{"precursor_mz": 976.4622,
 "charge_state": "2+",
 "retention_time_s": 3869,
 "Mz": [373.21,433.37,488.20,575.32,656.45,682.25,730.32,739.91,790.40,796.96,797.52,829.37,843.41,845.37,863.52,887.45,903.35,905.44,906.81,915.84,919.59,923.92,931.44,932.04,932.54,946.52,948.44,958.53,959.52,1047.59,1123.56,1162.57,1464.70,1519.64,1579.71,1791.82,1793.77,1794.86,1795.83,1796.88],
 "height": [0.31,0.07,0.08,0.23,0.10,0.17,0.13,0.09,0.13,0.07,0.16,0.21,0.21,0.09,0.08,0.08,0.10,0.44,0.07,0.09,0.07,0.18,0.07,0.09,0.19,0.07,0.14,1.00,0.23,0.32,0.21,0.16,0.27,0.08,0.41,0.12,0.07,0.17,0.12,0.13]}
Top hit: (+304.21)-QELDDAFPEDDPTR (prob. 90%)
Modified residues: a TMTpro tag on the N-terminus
Error: -1.7 ppm
Share of listed intensity explained: 56%
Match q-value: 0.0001
Protein: Fibrillarin (KY5_5194c, A0A291QF32)
Measured neutral mass: 1950.910 Da
Order not fixed by the main ion series: E2-D4, A6-F7, P8-D10, P12-R14
Fragment annotation: 373.21 (y3), 488.20 (y4), 829.37 (y7), 1047.59 (y9), 1162.57 (y10), 1519.64 (y13), 433.37 (b1), 790.40 (b4), 905.44 (b5), 1123.56 (b7), 1464.70 (b10), 1579.71 (b11), 887.45 (b5-18), 958.53 (b6-18), 948.44 (a6)

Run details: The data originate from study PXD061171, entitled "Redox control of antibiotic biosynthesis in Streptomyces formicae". The sample analysed here came from Streptomyces formicae. The proteins were cleaved with trypsin. Spectra from Orbitrap Eclipse, fragmentation method CID. Low-resolution MS/MS; allow 0.5 m/z on fragment masses.